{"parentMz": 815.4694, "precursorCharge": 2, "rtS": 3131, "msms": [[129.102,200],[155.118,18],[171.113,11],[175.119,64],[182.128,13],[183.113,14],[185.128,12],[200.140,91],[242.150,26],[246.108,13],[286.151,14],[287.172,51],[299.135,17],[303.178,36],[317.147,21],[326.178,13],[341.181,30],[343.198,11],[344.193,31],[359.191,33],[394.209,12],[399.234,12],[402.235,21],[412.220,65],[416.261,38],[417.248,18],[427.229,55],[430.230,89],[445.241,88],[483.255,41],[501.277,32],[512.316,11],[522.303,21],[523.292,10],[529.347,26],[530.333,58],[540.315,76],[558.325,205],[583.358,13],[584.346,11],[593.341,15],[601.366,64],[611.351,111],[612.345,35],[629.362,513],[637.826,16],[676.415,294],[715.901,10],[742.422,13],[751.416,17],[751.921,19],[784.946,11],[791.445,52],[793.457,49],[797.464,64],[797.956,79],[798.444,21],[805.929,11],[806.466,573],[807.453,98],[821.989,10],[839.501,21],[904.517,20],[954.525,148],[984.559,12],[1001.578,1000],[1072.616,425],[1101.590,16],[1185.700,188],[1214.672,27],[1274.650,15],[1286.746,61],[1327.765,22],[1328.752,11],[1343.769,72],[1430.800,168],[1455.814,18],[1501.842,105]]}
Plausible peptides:
- KASGTLAPLDFLLQR (0.99)
Calculated mass: 1628.9250 Da; Mass error: -0.5 ppm; Matched intensity: 83%; Stretches of unproven order: none
Annotation:
175.119 y1
182.128 b2-18
183.113 b2-17
185.128 internal-LA
200.140 b2
242.150 internal-LQ
246.108 internal-SGT
286.151 y2-17
287.172 b3
303.178 y2
317.147 internal-ASGT
326.178 b4-18
343.198 internal-GTLA
344.193 b4
359.191 internal-SGTL
399.234 y3-17
416.261 y3
417.248 a5
427.229 b5-18
445.241 b5
512.316 y4-17
529.347 y4
530.333 a6
540.315 b6-18
558.325 b6
584.346 y10-18^2+
601.366 a7
611.351 b7-18
629.362 b7
676.415 y5
715.901 y13^2+
742.422 y14-18^2+
751.416 y14^2+
751.921 y14^2+ M+1
791.445 y6
806.466 precursor-18^2+
839.501 b9
904.517 y7
954.525 b10
984.559 y8-17
1001.578 y8
1072.616 y9
1101.590 b11
1185.700 y10
1214.672 b12
1286.746 y11
1327.765 b13
1343.769 y12
1430.800 y13
1455.814 b14
1501.842 y14

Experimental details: The sample: run type: standard. These are HCD spectra. The peptides are synthetic standards.